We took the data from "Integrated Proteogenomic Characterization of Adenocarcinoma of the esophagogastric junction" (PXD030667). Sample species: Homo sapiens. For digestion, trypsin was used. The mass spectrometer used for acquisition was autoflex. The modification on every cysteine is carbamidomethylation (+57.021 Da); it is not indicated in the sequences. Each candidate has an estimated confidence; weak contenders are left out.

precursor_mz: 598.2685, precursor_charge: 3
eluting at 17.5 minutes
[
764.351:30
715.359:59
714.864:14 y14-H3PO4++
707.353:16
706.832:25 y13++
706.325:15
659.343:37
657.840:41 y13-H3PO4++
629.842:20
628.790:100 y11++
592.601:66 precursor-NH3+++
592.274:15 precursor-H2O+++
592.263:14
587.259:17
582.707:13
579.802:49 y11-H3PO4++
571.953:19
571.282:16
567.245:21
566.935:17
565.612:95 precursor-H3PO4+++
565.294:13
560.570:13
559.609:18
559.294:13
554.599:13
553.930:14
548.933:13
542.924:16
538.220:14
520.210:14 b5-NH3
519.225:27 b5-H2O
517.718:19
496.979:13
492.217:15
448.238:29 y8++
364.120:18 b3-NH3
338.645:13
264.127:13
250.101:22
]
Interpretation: EHNGVPPS[Phospho]PDRAPPSR (75%) / EHNGVPPSPDRAPPS[Phospho]R (15%)
These differ only in where the modification sits.
Protein match: Keratinocyte differentiation factor 1 (KDF1, Q8NAX2)
Residues: 130-145
Species: Homo sapiens
Observed mass: 1791.784 Da